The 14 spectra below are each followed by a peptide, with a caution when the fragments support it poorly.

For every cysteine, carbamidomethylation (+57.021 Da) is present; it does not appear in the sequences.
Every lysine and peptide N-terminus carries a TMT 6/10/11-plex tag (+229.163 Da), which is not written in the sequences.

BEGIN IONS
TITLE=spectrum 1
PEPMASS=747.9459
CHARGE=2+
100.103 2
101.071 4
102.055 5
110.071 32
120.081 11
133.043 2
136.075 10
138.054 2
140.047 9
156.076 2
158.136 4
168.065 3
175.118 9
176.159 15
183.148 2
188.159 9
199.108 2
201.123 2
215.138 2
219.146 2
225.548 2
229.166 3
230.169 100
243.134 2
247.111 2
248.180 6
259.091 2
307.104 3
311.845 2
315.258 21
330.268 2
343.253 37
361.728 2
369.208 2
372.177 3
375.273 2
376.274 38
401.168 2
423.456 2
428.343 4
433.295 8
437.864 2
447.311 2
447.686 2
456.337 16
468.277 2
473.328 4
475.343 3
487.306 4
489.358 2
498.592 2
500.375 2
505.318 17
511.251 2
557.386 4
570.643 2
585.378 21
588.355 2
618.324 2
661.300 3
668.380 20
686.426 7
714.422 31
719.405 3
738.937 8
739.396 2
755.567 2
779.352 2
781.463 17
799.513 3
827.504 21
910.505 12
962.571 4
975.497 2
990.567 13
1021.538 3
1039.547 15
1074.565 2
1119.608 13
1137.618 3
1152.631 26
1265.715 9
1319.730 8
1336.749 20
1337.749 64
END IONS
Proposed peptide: LLEELYEK [98%]
Explained peaks:
  376.274 y1
  505.318 y2
  668.380 y3
  781.463 y4
  910.505 y5
  1039.547 y6
  1152.631 y7
  343.253 b1
  456.337 b2
  585.378 b3
  714.422 b4
  827.504 b5
  990.567 b6
  1119.608 b7
  487.306 y2-H2O
  1021.538 y6-H2O
  315.258 a1
  428.343 a2
  557.386 a3
  686.426 a4
  799.513 a5
  962.571 a6
  738.937 prec-H2O(2+)
  215.138 internal-LE-CO
  243.134 internal-LE
  259.091 internal-EE
  372.177 internal-LEE
  102.055 imm E
  136.075 imm Y
  230.169 cleaved tag

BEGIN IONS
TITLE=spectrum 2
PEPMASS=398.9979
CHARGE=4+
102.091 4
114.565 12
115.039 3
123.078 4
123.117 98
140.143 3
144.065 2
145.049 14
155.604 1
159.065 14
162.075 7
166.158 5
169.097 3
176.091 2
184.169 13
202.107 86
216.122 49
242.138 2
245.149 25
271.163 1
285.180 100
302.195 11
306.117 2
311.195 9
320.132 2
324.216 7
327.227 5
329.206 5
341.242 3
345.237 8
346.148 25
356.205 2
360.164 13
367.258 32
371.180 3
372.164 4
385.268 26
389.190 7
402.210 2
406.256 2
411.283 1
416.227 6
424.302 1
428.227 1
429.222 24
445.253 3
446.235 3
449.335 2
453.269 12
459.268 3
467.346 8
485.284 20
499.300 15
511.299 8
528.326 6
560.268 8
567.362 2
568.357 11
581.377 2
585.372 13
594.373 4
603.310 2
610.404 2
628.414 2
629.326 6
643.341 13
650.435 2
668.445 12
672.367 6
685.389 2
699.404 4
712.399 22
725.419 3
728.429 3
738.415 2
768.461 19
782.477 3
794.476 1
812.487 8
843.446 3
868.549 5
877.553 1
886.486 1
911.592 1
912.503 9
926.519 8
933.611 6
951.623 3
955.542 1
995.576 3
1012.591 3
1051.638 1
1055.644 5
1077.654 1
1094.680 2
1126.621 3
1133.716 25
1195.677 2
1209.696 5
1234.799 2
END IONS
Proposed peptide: not identified

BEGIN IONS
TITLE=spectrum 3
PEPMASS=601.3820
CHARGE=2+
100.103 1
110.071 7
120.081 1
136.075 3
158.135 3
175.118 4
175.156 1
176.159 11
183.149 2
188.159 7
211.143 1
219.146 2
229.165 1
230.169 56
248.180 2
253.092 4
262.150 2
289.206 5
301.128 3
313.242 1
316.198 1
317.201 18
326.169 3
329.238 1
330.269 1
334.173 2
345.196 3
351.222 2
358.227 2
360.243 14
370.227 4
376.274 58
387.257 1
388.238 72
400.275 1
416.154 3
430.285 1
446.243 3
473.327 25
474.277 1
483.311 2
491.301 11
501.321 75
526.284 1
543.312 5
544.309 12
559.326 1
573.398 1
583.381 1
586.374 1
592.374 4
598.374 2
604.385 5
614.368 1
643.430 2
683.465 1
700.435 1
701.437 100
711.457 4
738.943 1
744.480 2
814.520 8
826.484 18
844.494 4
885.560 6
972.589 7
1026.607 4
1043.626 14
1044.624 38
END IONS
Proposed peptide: SAIPLDK [90%]
Explained peaks:
  376.274 y1
  491.301 y2
  604.385 y3
  701.437 y4
  351.222 y4(2+)
  814.520 y5
  885.560 y6
  317.201 b1
  388.238 b2
  501.321 b3
  598.374 b4
  711.457 b5
  826.484 b6
  474.277 y2-NH3
  586.374 y3-H2O
  370.227 b2-H2O
  483.311 b3-H2O
  289.206 a1
  360.243 a2
  473.327 a3
  683.465 a5
  592.374 prec-H2O(2+)
  183.149 internal-IP-CO
  211.143 internal-IP
  326.169 internal-PLD
  230.169 cleaved tag

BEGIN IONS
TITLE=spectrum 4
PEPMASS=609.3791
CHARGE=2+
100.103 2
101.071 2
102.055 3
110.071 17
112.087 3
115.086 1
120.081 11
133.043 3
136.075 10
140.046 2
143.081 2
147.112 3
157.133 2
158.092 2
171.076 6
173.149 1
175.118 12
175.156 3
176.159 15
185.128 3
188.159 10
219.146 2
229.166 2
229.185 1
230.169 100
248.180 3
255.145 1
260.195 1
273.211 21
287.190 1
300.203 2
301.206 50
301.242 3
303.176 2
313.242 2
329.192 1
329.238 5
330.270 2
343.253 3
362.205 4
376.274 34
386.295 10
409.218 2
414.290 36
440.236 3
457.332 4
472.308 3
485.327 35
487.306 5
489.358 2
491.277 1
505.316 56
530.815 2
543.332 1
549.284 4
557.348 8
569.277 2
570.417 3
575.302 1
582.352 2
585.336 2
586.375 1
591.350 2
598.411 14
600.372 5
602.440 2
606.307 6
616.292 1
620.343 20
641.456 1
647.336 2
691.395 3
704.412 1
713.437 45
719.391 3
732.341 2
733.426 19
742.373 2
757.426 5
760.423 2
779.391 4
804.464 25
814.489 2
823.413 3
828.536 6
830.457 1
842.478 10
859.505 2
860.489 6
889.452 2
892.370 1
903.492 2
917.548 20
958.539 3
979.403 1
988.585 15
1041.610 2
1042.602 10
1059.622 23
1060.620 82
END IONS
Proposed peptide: ALALDEK [90%]
Explained peaks:
  376.274 y1
  505.316 y2
  620.343 y3
  733.426 y4
  804.464 y5
  917.548 y6
  301.206 b1
  414.290 b2
  485.327 b3
  598.411 b4
  713.437 b5
  842.478 b6
  487.306 y2-H2O
  273.211 a1
  386.295 a2
  457.332 a3
  570.417 a4
  814.489 a6
  600.372 prec-H2O(2+)
  157.133 internal-LA-CO
  185.128 internal-LA
  102.055 imm E
  230.169 cleaved tag

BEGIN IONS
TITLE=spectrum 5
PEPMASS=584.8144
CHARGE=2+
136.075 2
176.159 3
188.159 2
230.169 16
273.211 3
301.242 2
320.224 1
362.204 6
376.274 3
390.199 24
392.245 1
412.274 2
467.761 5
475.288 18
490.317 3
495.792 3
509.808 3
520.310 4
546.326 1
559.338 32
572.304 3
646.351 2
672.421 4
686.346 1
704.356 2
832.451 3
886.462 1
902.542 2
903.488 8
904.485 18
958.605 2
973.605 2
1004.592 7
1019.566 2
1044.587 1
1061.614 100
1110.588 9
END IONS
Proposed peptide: none found

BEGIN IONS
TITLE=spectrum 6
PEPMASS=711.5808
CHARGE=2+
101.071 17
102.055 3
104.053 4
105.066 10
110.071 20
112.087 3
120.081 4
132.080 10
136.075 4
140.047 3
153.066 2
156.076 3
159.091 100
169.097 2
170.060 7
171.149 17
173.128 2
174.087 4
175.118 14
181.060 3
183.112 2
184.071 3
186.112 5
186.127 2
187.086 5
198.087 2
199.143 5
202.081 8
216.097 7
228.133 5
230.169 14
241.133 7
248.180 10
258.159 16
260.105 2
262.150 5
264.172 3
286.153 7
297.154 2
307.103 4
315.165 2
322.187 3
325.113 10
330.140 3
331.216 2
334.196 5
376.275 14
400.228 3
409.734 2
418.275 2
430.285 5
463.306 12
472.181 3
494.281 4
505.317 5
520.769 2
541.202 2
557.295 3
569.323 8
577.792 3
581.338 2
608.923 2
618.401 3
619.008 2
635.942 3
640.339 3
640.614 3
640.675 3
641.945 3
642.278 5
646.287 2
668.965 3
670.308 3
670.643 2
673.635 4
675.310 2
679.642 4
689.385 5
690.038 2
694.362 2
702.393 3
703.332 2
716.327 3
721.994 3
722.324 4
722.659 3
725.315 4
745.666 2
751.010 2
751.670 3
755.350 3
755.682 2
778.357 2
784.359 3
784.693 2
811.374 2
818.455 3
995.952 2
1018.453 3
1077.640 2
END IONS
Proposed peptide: unidentified

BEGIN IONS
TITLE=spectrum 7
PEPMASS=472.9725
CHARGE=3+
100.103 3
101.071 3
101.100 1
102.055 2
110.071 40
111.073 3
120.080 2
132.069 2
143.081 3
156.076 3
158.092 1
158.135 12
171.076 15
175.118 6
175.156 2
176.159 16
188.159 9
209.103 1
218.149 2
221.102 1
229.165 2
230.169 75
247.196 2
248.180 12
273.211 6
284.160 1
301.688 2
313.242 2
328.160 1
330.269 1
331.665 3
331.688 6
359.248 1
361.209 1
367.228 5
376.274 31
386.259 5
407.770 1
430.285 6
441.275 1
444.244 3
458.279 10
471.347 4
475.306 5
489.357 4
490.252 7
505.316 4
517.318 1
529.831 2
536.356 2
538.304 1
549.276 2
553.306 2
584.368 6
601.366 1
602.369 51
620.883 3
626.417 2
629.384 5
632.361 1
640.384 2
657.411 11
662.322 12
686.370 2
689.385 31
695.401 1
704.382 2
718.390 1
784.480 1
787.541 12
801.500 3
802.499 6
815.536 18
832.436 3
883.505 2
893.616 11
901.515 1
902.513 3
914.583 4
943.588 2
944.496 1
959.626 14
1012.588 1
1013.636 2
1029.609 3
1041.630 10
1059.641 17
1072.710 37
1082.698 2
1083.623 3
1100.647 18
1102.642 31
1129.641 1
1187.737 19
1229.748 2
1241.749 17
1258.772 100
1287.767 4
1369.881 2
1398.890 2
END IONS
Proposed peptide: no reliable match

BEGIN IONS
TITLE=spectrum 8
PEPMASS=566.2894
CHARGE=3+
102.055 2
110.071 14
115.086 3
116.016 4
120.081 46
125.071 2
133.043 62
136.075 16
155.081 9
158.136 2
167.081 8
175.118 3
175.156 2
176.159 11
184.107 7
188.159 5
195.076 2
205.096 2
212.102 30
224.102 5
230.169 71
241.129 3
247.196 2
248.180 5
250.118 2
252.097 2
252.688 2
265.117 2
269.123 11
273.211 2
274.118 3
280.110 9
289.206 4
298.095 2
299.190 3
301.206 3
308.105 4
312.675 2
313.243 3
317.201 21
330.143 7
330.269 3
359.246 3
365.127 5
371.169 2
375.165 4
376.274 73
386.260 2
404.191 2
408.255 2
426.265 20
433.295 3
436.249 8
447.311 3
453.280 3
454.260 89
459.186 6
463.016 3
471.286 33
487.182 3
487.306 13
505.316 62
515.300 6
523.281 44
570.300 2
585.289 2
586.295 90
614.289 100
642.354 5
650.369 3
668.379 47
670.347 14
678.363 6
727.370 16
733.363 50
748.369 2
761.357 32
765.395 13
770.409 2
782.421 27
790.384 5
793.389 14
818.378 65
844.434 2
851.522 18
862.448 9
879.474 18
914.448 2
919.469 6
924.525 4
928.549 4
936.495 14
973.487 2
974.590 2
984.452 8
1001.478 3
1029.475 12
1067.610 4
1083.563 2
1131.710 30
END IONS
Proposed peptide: SHCFGPNYEK [99%]
Explained peaks:
  376.274 y1
  505.316 y2
  668.379 y3
  782.421 y4
  879.474 y5
  936.495 y6
  1083.563 y7
  317.201 b1
  454.260 b2
  614.289 b3
  761.357 b4
  818.378 b5
  1029.475 b7
  359.246 y1-NH3
  487.306 y2-H2O
  650.369 y3-H2O
  765.395 y4-NH3
  862.448 y5-NH3
  919.469 y6-NH3
  436.249 b2-H2O
  289.206 a1
  426.265 a2
  586.295 a3
  733.363 a4
  790.384 a5
  1001.478 a7
  155.081 internal-GP
  184.107 internal-PN-CO
  205.096 internal-FG
  212.102 internal-PN
  269.123 internal-GPN
  280.110 internal-CF-CO
  298.095 internal-HC
  308.105 internal-CF
  365.127 internal-CFG
  375.165 internal-PNY
  102.055 imm E
  110.071 imm H
  120.081 imm F
  133.043 imm C(cam)
  136.075 imm Y
  230.169 cleaved tag

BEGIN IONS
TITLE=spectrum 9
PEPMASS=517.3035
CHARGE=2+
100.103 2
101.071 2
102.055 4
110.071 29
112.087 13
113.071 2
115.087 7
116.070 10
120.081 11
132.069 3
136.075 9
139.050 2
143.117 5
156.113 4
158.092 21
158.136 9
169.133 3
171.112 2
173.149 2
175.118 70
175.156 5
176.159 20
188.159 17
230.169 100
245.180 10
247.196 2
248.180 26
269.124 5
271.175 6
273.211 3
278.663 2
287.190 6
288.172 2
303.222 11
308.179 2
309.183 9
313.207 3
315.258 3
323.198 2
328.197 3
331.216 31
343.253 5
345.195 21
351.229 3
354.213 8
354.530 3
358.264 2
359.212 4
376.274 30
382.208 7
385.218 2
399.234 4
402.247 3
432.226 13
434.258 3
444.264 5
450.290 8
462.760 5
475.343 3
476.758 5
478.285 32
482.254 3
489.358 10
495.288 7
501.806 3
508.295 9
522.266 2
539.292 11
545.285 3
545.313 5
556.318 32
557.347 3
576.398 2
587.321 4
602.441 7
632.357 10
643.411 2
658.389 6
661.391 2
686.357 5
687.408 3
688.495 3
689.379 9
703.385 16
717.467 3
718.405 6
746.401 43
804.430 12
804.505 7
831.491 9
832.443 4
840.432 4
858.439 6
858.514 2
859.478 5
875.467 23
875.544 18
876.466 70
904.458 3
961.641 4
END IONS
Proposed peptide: TFPGGGLR [75%]
Explained peaks:
  175.118 y1
  402.247 y4
  556.318 y6
  278.663 y6(2+)
  703.385 y7
  331.216 b1
  478.285 b2
  632.357 b4
  689.379 b5
  746.401 b6
  859.478 b7
  158.092 y1-NH3
  271.175 y2-NH3
  328.197 y3-NH3
  385.218 y4-NH3
  539.292 y6-NH3
  686.357 y7-NH3
  303.222 a1
  450.290 a2
  718.405 a6
  831.491 a7
  508.295 prec-H2O(2+)
  269.124 internal-PGGG
  382.208 internal-PGGGL
  112.087 imm R-NH3
  120.081 imm F
  230.169 cleaved tag

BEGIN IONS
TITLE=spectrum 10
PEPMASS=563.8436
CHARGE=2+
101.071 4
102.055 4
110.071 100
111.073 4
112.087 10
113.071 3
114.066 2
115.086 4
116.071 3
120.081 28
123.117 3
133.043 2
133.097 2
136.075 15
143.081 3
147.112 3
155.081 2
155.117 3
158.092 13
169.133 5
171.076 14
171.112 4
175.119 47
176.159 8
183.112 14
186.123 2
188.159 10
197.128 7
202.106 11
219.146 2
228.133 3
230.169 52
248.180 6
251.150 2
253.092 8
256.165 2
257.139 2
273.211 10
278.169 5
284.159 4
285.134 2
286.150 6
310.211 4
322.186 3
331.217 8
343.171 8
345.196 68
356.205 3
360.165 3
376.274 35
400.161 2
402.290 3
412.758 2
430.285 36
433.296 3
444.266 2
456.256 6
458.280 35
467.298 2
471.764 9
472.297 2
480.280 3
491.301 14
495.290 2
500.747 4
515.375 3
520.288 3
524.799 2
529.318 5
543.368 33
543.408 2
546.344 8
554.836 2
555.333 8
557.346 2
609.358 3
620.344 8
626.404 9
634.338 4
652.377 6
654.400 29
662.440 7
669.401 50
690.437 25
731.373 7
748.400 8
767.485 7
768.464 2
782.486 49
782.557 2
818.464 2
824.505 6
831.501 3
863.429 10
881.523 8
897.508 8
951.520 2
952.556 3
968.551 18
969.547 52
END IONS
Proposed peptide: DIPVLGGAR [95%]
Explained peaks:
  175.119 y1
  669.401 y7
  782.486 y8
  345.196 b1
  458.280 b2
  555.333 b3
  654.400 b4
  767.485 b5
  824.505 b6
  881.523 b7
  952.556 b8
  158.092 y1-NH3
  286.150 y3-NH3
  343.171 y4-NH3
  456.256 y5-NH3
  652.377 y7-NH3
  430.285 a2
  626.404 a4
  554.836 prec-H2O(2+)
  228.133 internal-LGG
  310.211 internal-IPV
  495.290 internal-PVLGGA
  112.087 imm R-NH3
  230.169 cleaved tag

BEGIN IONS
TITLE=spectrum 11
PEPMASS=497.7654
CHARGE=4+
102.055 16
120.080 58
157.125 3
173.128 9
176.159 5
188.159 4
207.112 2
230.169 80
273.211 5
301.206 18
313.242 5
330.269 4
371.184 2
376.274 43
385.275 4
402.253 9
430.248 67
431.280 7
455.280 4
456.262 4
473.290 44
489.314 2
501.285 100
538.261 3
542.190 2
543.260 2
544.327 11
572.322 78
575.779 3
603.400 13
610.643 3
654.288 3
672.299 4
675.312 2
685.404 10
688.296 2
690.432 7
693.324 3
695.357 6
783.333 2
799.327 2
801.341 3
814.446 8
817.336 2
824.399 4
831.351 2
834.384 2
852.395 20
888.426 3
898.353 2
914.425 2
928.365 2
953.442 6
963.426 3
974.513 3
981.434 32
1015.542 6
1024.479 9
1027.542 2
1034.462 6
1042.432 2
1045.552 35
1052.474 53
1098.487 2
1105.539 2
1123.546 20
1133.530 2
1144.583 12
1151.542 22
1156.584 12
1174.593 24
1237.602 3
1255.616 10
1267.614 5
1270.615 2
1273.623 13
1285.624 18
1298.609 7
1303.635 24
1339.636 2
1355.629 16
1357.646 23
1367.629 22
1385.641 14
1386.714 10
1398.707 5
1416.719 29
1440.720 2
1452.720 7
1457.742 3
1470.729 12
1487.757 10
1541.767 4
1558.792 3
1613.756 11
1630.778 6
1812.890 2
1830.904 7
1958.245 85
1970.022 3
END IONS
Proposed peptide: unknown

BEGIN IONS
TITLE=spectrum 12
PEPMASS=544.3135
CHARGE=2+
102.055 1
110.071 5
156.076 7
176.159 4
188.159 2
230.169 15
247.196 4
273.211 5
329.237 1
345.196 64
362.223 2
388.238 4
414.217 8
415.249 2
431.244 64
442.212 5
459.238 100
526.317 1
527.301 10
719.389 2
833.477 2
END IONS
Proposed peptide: no reliable match

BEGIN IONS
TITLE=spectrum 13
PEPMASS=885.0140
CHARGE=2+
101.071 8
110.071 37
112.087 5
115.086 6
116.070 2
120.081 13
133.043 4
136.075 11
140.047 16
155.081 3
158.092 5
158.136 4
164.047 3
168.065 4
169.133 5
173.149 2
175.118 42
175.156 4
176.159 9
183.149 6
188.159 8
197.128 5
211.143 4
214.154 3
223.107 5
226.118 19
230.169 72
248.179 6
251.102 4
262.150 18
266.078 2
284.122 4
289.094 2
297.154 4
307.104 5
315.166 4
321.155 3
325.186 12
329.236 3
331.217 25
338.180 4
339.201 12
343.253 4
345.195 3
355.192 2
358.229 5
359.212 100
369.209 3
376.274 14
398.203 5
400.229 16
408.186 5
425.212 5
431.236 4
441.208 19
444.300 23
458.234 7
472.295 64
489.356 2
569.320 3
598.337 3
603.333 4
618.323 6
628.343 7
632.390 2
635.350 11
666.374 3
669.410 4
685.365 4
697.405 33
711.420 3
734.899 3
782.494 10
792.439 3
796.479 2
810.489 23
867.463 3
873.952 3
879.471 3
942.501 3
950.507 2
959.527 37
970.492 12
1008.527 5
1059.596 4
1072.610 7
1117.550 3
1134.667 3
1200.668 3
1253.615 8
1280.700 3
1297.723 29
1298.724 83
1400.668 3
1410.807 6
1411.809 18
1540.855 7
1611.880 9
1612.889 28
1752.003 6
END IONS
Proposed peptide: ELPQIPVQPISYR [99%]
Explained peaks:
  175.118 y1
  338.180 y2
  425.212 y3
  635.350 y5
  959.527 y8
  1072.610 y9
  1200.668 y10
  1297.723 y11
  1410.807 y12
  359.212 b1
  472.295 b2
  697.405 b4
  810.489 b5
  1134.667 b8
  158.092 y1-NH3
  321.155 y2-NH3
  408.186 y3-NH3
  618.323 y5-NH3
  942.501 y8-NH3
  1280.700 y11-NH3
  331.217 a1
  444.300 a2
  669.410 a4
  782.494 a5
  169.133 internal-PV-CO
  183.149 internal-LP-CO
  197.128 internal-PV
  211.143 internal-LP
  223.107 internal-SY-CO
  226.118 internal-PQ
  251.102 internal-SY
  325.186 internal-PVQ
  339.201 internal-LPQ
  101.071 imm Q
  112.087 imm R-NH3
  136.075 imm Y
  230.169 cleaved tag

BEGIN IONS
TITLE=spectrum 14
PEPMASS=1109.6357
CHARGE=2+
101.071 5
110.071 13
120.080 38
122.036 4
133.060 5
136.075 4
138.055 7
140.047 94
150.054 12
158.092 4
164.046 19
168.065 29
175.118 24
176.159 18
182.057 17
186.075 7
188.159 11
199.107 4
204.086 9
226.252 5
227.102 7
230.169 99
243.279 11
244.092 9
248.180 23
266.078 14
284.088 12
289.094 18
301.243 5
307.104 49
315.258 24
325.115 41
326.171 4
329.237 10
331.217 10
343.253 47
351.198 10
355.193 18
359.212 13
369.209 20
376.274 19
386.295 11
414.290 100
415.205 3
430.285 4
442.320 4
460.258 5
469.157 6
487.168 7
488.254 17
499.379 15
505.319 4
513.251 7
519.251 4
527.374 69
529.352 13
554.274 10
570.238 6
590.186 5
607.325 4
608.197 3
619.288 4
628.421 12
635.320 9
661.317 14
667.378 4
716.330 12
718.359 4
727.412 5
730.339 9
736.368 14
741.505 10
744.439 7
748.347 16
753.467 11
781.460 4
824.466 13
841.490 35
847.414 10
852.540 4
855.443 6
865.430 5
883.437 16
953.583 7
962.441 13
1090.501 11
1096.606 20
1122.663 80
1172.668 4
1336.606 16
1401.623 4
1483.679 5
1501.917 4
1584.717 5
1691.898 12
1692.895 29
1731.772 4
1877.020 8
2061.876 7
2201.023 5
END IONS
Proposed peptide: IALPEVEDPALPPPYVIR [95%]
Explained peaks:
  175.118 y1
  744.439 y6
  841.490 y7
  1122.663 y10
  1691.898 y15
  343.253 b1
  414.290 b2
  527.374 b3
  753.467 b5
  852.540 b6
  1096.606 b8
  158.092 y1-NH3
  727.412 y6-NH3
  824.466 y7-NH3
  315.258 a1
  386.295 a2
  499.379 a3
  326.171 internal-PEV
  570.238 internal-PEVED
  667.378 internal-PPPYVI
  136.075 imm Y
  230.169 cleaved tag

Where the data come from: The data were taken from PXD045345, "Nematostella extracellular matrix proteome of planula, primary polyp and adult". Taxonomy: Nematostella vectensis. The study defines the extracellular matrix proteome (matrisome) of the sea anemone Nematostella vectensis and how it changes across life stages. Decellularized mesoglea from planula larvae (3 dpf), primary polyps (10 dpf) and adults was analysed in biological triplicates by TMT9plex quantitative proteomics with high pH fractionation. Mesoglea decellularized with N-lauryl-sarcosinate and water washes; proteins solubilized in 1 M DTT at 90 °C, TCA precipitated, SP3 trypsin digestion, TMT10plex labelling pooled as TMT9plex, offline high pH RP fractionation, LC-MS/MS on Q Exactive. The digesting enzyme was trypsin. Source instrument: Q Exactive.